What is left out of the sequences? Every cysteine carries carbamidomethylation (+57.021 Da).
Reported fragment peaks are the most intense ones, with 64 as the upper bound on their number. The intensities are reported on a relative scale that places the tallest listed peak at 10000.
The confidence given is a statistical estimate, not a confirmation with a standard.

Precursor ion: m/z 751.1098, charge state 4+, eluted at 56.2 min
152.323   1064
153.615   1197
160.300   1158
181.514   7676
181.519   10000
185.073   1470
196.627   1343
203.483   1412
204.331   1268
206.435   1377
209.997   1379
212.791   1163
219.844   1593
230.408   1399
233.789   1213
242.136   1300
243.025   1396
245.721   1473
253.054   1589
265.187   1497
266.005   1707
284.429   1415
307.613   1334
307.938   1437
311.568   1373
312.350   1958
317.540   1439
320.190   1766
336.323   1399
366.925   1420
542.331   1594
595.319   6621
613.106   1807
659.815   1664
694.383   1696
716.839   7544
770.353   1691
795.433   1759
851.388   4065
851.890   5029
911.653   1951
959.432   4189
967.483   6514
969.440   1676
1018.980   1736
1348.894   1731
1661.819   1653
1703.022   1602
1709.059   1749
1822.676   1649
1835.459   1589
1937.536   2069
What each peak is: 595.319 -> y5 | 694.383 -> y6 | 795.433 -> y7 | 967.483 -> y9 | 659.815 -> b11 2+ | 716.839 -> b12 2+ | 851.388 -> b15 2+ | 959.432 -> b17-H2O 2+ | 851.890 -> b15 2+ iso1
Potential peptides:
* HRVTRDDGSFFNPGDFSVGDTVSIYGR (good, 90%)
Mods: none
Calculated mass: 3000.4114 Da
Mass error: -0.4 ppm
Matched intensity: 33%
Backbone bonds with an ion: 7 of 26
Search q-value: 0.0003
Protein: RIB72 protein (CHLRE_02g091700v5, Q8LKK4)
Species: Chlamydomonas reinhardtii
Residues the ladder does not order: H1-F11, P13-D15, F16-V18, G19-D20, S23-R27

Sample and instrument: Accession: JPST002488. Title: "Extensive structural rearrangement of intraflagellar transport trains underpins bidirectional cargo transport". Source organism: Chlamydomonas reinhardtii. The sample: strain: CC-4422 (dhc1b-3, mt+); genotype: dhc1b-3 temperature-sensitive dynein-2 heavy chain mutant; material: cilia; treatment: 34 °C for 10 hours, in situ DSSO cross-linking; medium: Tris-acetate-phosphate (TAP); extract: DSSO cross-linked peptides, size exclusion chromatography fraction; fraction: SEC C4. The digestion used trypsin. Instrument of acquisition: Orbitrap Eclipse.